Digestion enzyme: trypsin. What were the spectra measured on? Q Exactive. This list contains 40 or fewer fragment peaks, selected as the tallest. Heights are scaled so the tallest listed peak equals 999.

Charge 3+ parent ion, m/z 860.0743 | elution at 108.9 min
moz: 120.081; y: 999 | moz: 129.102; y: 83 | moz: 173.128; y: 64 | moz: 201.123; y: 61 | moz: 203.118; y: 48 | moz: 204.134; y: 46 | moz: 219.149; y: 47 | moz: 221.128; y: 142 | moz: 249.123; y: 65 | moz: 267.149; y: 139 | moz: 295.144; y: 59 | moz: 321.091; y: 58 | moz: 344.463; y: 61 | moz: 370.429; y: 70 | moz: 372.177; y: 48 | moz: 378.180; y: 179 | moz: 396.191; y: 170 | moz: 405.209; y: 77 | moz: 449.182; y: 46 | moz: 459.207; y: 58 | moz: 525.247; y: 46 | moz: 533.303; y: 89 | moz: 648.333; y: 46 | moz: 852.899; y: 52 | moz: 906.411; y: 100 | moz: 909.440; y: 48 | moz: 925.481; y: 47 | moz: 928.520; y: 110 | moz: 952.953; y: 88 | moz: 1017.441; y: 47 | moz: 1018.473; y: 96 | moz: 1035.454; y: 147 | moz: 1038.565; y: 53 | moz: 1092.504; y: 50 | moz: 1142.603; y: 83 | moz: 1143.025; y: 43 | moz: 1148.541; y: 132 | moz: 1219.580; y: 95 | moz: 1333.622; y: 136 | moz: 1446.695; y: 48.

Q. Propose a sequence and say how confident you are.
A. FFTFMSIEEINALEEEDKNSGK (99%)

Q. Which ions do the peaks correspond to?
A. immonium F 120.081, y1-H2O 129.102, int(SI-CO) 173.128, int(SI) 201.123, y2 204.134, int(FT-CO) 221.128, int(FT) 249.123, a2 267.149, b2 295.144, int(IEE) 372.177, b3-H2O 378.180, b3 396.191, y4 405.209, int(SIEE) 459.207, b4-H2O 525.247, y5 533.303, y6 648.333, y15++ 852.899, y8 906.411, y16++ 909.440, y17++ 952.953, y9-H2O 1017.441, y18++ 1018.473, y9 1035.454, y10 1148.541, y11 1219.580, y12 1333.622, y13 1446.695

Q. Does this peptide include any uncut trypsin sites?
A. 1 missed: after K18.

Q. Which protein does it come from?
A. Tyrosine--tRNA ligase (tyrS, P0AGK0, Escherichia coli), residues 274 to 295.